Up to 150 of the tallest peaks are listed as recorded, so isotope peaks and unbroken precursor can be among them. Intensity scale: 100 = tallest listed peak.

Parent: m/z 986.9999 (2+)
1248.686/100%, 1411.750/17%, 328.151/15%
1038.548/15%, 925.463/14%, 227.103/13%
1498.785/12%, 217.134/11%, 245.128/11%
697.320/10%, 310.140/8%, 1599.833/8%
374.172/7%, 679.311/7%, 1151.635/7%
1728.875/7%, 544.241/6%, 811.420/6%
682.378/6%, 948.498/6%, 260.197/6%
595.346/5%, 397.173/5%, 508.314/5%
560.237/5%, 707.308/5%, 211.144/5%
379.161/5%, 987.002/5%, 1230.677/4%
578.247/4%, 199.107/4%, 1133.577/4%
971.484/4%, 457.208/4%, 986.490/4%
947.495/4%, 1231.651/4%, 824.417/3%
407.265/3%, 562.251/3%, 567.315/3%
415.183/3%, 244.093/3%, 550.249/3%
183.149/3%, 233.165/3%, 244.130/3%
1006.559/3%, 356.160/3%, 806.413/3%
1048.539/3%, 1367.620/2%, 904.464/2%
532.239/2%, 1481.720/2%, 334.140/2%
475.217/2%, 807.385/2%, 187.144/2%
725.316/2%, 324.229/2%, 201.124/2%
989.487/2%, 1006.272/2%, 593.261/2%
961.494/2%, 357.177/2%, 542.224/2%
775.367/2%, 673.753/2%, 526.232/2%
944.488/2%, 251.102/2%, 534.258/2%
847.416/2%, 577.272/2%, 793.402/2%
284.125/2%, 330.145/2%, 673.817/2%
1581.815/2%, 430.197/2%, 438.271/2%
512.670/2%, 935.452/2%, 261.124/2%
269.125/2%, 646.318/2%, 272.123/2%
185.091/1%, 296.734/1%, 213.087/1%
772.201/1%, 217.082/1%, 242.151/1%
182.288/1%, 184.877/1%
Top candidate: FPETSYPILNESSTFLK, 99%
Chemical formula: C92H137N19O29; Monoisotopic mass: 1971.9830 Da; Backbone bonds with an ion: 14 of 16; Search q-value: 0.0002; Protein: Mediator of RNA polymerase II transcription subunit 16 (SIN4, P32259); Precursor neutral mass: 1971.985 Da
Ions assigned: 183.149 = PI-CO internal, 199.107 = PE-CO internal, 211.144 = PI internal, 217.082 = ES internal, 217.134 = a2, 227.103 = PE internal, 244.093 = NE internal, 245.128 = b2, 251.102 = SY internal, 260.197 = y2, 261.124 = YP internal, 310.140 = PET-H2O internal, 324.229 = PIL internal, 328.151 = PET internal, 356.160 = b3-H2O, 357.177 = LNE internal, 374.172 = b3, 407.265 = y3, 415.183 = PETS internal, 438.271 = PILN internal, 457.208 = b4-H2O, 475.217 = b4, 508.314 = y4, 534.258 = a5, 544.241 = b5-H2O, 562.251 = b5, 567.315 = y10-H2O^2+, 578.247 = PETSY internal, 595.346 = y5, 682.378 = y6, 697.320 = a6, 707.308 = b6-H2O, 725.316 = b6, 811.420 = y7, 904.464 = y16-H2O^2+, 925.463 = y8, 935.452 = b8, 987.002 = prec^2+, 1038.548 = y9, 1048.539 = b9, 1151.635 = y10, 1230.677 = y11-H2O, 1231.651 = y11-NH3, 1248.686 = y11, 1411.750 = y12, 1498.785 = y13, 1581.815 = y14-H2O, 1599.833 = y14, 1728.875 = y15

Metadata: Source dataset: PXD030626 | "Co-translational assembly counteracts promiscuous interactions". Sample: Saccharomyces cerevisiae. Sample conditions: material: affinity pull-down eluate. Enzymatic digestion was performed using trypsin. Note that the instrument was Orbitrap Fusion Lumos. The peak lists were processed by MaxQuant, which moves fragments of known charge to their 1+ m/z.